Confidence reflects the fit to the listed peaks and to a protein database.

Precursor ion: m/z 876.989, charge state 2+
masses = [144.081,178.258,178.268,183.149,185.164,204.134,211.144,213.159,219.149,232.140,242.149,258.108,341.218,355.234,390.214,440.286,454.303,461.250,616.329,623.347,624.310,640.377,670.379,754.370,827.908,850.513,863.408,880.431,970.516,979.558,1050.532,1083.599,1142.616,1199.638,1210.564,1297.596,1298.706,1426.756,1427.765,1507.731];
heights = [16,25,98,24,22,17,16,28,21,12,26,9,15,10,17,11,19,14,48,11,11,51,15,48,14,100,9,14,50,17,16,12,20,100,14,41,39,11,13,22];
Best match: SLQLDIIPASVPGSEVK
Assignment confidence: weak
Not ruled out: none
Neutral mass: 1751.963 Da
What each peak is: 616.329 [y6]; 670.379 [b6]; 970.516 [y10]; 1083.599 [y11]
Probably mixed in: VLIQVGYEPLPPTIGR, charge 2, m/z 876.51; its peaks: 213.159 [b2]; 232.140 [y2]; 454.303 [b4]; 640.377 [y6]; 850.513 [y8]; 979.558 [y9]; 1142.616 [y10]; 1199.638 [y11]; 1298.706 [y12]

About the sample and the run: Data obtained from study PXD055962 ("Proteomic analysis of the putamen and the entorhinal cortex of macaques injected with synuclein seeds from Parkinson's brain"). Conditions of this sample: organism: Papio (baboon). Cleaved with trypsin. The instrument was Orbitrap Fusion Lumos, and the fragmentation method was HCD.